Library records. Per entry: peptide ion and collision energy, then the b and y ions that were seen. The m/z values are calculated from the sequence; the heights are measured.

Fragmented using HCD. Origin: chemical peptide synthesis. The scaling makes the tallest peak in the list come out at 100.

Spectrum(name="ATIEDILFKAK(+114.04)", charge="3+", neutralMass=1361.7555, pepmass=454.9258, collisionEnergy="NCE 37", MZ=[173.092, 261.156, 286.176, 332.193, 460.288, 530.246, 607.356, 720.440, 833.524, 948.551, 1077.594], abundance=[53, 50, 4, 78, 100, 11, 87, 55, 11, 12, 8], ann=["b2+", "y1+", "b3+", "y2+", "y3+", "b5+", "y4+", "y5+", "y6+", "y7+", "y8+"])

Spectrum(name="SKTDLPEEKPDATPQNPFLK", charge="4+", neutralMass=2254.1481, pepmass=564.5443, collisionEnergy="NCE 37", MZ=[147.113, 216.134, 216.608, 252.663, 260.197, 317.182, 321.676, 386.198, 407.265, 414.207, 422.240, 432.209, 504.318, 545.293, 614.322, 618.361, 620.806, 656.325, 706.849, 746.420, 755.375, 771.388, 843.472, 900.431, 912.481, 944.520, 1028.526, 1130.584, 1227.637, 1412.690], abundance=[36, 57, 2, 15, 35, 12, 2, 3, 18, 6, 66, 48, 100, 72, 3, 56, 10, 8, 6, 22, 2, 8, 56, 8, 2, 1, 4, 2, 3, 1], ann=["y1+", "b2+", "b4++", "y4++", "y2+", "b3+", "b6++", "b7++", "y3+", "b11+++", "y7++", "b4+", "y4+", "b5+", "y11++", "y5+", "b11++", "b12++", "b13++", "y6+", "b14++", "b7+", "y7+", "b8+", "y16++", "y8+", "b9+", "y10+", "y11+", "b13+"])

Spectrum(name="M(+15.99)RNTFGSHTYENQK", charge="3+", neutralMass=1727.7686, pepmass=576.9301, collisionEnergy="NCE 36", MZ=[147.113, 195.111, 259.632, 260.121, 275.171, 304.144, 389.214, 418.187, 460.217, 474.211, 503.733, 518.257, 519.234, 524.735, 532.244, 605.778, 606.267, 666.303, 670.788, 681.320, 713.323, 723.324, 727.810, 782.368, 810.356, 919.427, 947.415, 1048.463, 1063.480], abundance=[50, 3, 2, 3, 13, 3, 28, 9, 72, 42, 3, 23, 39, 54, 14, 3, 20, 14, 59, 54, 4, 35, 36, 100, 85, 14, 11, 3, 4], ann=["y1+", "y3++", "y4++", "b4++", "y2+", "b2+", "y3+", "b3+", "y7++", "b8++", "y8++", "y4+", "b4+", "b9++", "y9++", "y10++", "b10++", "b5+", "b11++", "y5+", "y12++", "b6+", "b12++", "y6+", "b7+", "y7+", "b8+", "b9+", "y9+"])

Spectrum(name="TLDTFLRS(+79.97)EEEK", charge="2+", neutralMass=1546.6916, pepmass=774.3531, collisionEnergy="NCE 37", MZ=[147.113, 215.139, 276.155, 330.166, 847.467], abundance=[100, 45, 26, 22, 6], ann=["y1+", "b2+", "y2+", "b3+", "b7+"])

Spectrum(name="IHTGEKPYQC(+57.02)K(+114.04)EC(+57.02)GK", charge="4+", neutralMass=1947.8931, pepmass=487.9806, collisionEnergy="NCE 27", MZ=[147.113, 204.134, 251.150, 333.682, 352.198, 364.165, 368.176, 382.208, 409.219, 428.522, 448.192, 463.740, 471.220, 486.238, 493.208, 512.221, 514.234, 527.769, 529.252, 533.241, 538.262, 566.924, 582.596, 593.753, 601.603, 607.785, 612.610, 642.279, 666.357, 706.326, 728.854, 735.345, 770.848, 793.375, 799.359, 849.882, 895.376, 1023.435], abundance=[6, 18, 76, 2, 10, 40, 2, 1, 3, 15, 9, 6, 3, 8, 54, 4, 5, 5, 18, 7, 17, 59, 5, 5, 4, 13, 100, 45, 8, 6, 2, 11, 8, 19, 12, 4, 10, 2], ann=["y1+", "y2+", "b2+", "b6++", "b3+", "y3+", "y5++", "b7++", "b4+", "y9+++", "y6++", "b8++", "y10+++", "b11+++", "y4+", "y7++", "y11+++", "b9++", "b12+++", "y12+++", "b5+", "y13+++", "b13+++", "y8++", "b14+++", "b10++", "y14+++", "y9++", "b6+", "y10++", "b11++", "y5+", "y11++", "b12++", "y12++", "y13++", "y6+", "y7+"])

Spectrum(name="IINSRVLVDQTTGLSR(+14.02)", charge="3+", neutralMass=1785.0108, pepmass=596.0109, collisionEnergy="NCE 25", MZ=[227.175, 274.164, 276.167, 324.687, 342.214, 388.717, 389.251, 398.756, 446.272, 448.290, 505.803, 547.320, 569.833, 620.356, 648.367, 683.420, 699.391, 723.407, 776.426, 780.429, 796.504, 836.971, 891.453, 895.572, 990.521, 1010.599, 1138.658], abundance=[16, 3, 4, 1, 2, 3, 4, 4, 25, 4, 7, 36, 5, 6, 29, 10, 1, 8, 8, 100, 16, 17, 12, 15, 4, 11, 5], ann=["b2+", "y5++", "y2+", "y6++", "b6++", "y7++", "y3+", "b7++", "y4+", "b8++", "b9++", "y5+", "b10++", "b11++", "y6+", "b6+", "b13++", "y13++", "y7+", "y14++", "b7+", "y15++", "y8+", "b8+", "y9+", "b9+", "b10+"])

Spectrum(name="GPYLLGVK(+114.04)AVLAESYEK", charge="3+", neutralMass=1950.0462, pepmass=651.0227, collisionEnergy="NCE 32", MZ=[147.113, 155.081, 276.155, 318.145, 420.211, 431.229, 439.219, 526.251, 544.313, 601.334, 626.333, 655.293, 675.867, 700.403, 704.378, 726.330, 760.920, 817.462, 839.415, 898.993, 938.483, 942.541, 1009.520, 1013.578, 1112.646, 1251.658, 1407.748], abundance=[13, 42, 11, 60, 3, 30, 13, 33, 20, 9, 24, 37, 7, 14, 13, 95, 18, 4, 100, 2, 46, 5, 56, 14, 7, 14, 5], ann=["y1+", "b2+", "y2+", "b3+", "y7++", "b4+", "y3+", "y4+", "b5+", "b6+", "y10++", "y5+", "y11++", "b7+", "y12++", "y6+", "y13++", "y14++", "y7+", "y15++", "y8+", "b8+", "y9+", "b9+", "b10+", "y10+", "y12+"])

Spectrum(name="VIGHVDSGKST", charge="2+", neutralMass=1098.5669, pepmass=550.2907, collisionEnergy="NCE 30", MZ=[120.066, 207.098, 213.160, 270.181, 335.193, 392.214, 407.240, 415.704, 444.215, 447.246, 479.246, 490.762, 500.757, 506.309, 594.273, 621.336, 693.341, 708.367, 765.389, 830.400, 887.422, 893.484, 980.516, 1000.506], abundance=[25, 31, 28, 6, 6, 6, 34, 28, 100, 25, 22, 47, 38, 25, 28, 22, 28, 6, 25, 6, 59, 31, 6, 6], ann=["y1+", "y2+", "b2+", "b3+", "y3+", "y4+", "b4+", "y8++", "y9++", "b9++", "y5+", "b10++", "y10++", "b5+", "y6+", "b6+", "y7+", "b7+", "b8+", "y8+", "y9+", "b9+", "b10+", "y10+"])

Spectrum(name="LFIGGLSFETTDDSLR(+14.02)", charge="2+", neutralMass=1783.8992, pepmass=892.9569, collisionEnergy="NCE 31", MZ=[189.135, 261.160, 302.219, 374.244, 389.251, 431.265, 488.287, 504.278, 601.371, 619.305, 720.352, 762.881, 821.400, 950.443, 1097.511, 1184.543, 1297.627, 1354.649, 1411.670, 1524.754], abundance=[8, 59, 1, 3, 19, 2, 17, 15, 3, 10, 16, 9, 39, 41, 50, 100, 11, 22, 62, 16], ann=["y1+", "b2+", "y2+", "b3+", "y3+", "b4+", "b5+", "y4+", "b6+", "y5+", "y6+", "y14++", "y7+", "y8+", "y9+", "y10+", "y11+", "y12+", "y13+", "y14+"])

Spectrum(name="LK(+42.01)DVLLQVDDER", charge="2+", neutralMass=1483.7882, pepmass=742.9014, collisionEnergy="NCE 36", MZ=[175.119, 284.197, 304.162, 399.224, 419.188, 498.292, 534.215, 611.376, 633.284, 724.460, 761.342, 874.427, 987.511, 1086.579, 1201.606, 1371.711], abundance=[28, 55, 100, 89, 35, 21, 13, 6, 21, 1, 40, 76, 68, 37, 92, 4], ann=["y1+", "b2+", "y2+", "b3+", "y3+", "b4+", "y4+", "b5+", "y5+", "b6+", "y6+", "y7+", "y8+", "y9+", "y10+", "y11+"])

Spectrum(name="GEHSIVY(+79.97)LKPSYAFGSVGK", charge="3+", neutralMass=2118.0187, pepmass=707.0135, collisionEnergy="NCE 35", MZ=[147.113, 204.134, 206.085, 303.203, 324.130, 411.162, 447.256, 506.759, 524.246, 570.806, 594.325, 623.315, 665.362, 828.425, 866.344, 915.457, 979.428, 1012.510], abundance=[63, 100, 7, 14, 33, 39, 35, 22, 29, 8, 30, 34, 14, 32, 43, 31, 10, 91], ann=["y1+", "y2+", "b4++", "y3+", "b3+", "b4+", "y5+", "y10++", "b5+", "y11++", "y6+", "b6+", "y7+", "y8+", "b7+", "y9+", "b8+", "y10+"])

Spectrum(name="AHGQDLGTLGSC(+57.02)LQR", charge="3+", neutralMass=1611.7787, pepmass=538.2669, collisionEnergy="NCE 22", MZ=[175.119, 209.103, 288.650, 303.178, 311.651, 332.166, 340.162, 360.677, 390.685, 416.262, 417.219, 447.227, 467.742, 475.738, 496.253, 509.210, 519.254, 576.292, 599.269, 622.294, 655.812, 663.324, 679.316, 720.346, 780.363, 833.430, 893.448, 934.477, 950.469, 991.499], abundance=[7, 3, 4, 7, 2, 7, 2, 13, 15, 8, 21, 7, 5, 8, 3, 6, 3, 12, 1, 8, 1, 22, 12, 100, 37, 12, 7, 1, 2, 2], ann=["y1+", "b2+", "y4++", "y2+", "b6++", "y5++", "b7++", "y6++", "b8++", "y3+", "y7++", "b9++", "y8++", "b10++", "y9++", "b5+", "b11++", "y4+", "b12++", "b6+", "b13++", "y5+", "b7+", "y6+", "b8+", "y7+", "b9+", "y8+", "b10+", "y9+"])